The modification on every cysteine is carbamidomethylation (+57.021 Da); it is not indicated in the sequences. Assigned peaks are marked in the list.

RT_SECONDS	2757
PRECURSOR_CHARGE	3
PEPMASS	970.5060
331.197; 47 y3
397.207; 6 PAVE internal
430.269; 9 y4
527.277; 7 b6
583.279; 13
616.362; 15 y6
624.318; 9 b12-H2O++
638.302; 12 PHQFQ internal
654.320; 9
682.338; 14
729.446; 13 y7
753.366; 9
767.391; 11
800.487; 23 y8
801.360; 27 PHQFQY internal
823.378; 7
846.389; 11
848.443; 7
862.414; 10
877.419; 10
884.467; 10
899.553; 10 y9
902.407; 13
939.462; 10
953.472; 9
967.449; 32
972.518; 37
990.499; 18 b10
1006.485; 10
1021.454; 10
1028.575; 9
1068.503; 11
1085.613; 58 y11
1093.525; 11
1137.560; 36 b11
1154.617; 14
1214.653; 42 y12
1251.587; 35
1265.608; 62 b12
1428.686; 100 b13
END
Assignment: GAGIDITPHQFQYPAVEGEVALSVVPSK
Est. probability: 90%
Mods: none
Molecular formula: C132H205N33O41
Error: -0.3 ppm
Intensity explained: 61%
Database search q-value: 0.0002
Protein match: 6-phosphogluconolactonase (PPAR00522_LOCUS5963, A0A7S0UUJ4)
Order taken from the database: G1-I6, T7-Q10, P14-V16, G18-E19, S23-V24, P26-K28

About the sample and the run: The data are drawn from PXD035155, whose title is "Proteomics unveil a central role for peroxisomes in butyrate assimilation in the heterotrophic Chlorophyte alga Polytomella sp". Sample organism: Polytomella sp. SAG 198.80. Experimental condition: strain: SAG 198.80; material: cells; medium: HBP medium with butyrate (1 gC/L); time: exponential growth phase. enzyme=trypsin. Analysis was carried out on Q Exactive HF.